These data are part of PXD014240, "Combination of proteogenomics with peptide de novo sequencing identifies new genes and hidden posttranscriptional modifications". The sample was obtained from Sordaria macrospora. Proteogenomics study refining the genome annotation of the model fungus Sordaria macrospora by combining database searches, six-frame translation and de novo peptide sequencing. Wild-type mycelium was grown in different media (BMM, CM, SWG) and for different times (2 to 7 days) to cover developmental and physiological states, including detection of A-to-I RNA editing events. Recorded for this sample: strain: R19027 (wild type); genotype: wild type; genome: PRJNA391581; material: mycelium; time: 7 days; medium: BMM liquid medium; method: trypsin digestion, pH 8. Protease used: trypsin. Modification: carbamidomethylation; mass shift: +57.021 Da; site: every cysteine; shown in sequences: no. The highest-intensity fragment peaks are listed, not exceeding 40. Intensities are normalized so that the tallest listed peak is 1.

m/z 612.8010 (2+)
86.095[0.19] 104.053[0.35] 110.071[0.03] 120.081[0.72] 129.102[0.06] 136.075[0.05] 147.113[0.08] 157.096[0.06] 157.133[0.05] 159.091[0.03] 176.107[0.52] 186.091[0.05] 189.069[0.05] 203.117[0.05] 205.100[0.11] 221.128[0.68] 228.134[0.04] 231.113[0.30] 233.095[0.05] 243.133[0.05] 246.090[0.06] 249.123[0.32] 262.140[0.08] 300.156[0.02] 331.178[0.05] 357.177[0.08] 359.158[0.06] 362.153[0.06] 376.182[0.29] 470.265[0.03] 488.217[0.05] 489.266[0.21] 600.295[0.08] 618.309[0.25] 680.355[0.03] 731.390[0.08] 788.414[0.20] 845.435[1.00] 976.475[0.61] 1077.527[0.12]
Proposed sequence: FTMGGIEINDK (99%)
Modified residues: none; Elemental formula: C53H85N13O18S; Theoretical neutral mass: 1223.5856 Da; Intensity explained: 86%; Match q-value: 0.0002; Source protein: fumarate reductase (NADH) (SMACR_05782, A0A8S8ZKZ3); Location: 400-410; Taxon: Sordaria macrospora; Observed mass: 1223.587 Da; Residues the ladder does not order: none
Peak assignments:
86.095 → Imm-L/I
104.053 → Imm-M
120.081 → Imm-F
129.102 → y(1)-H2O
147.113 → y(1)
189.069 → internal MG
205.100 → internal TM-CO
221.128 → a(2)
228.134 → internal IN
231.113 → b(2)-H2O
233.095 → internal TM
243.133 → internal IE
246.090 → internal MGG
249.123 → b(2)
262.140 → y(2)
300.156 → internal GIE
357.177 → internal EIN
359.158 → y(3)-NH3
362.153 → b(3)-H2O
376.182 → y(3)
489.266 → y(4)
600.295 → y(5)-H2O
618.309 → y(5)
731.390 → y(6)
788.414 → y(7)
845.435 → y(8)
976.475 → y(9)
1077.527 → y(10)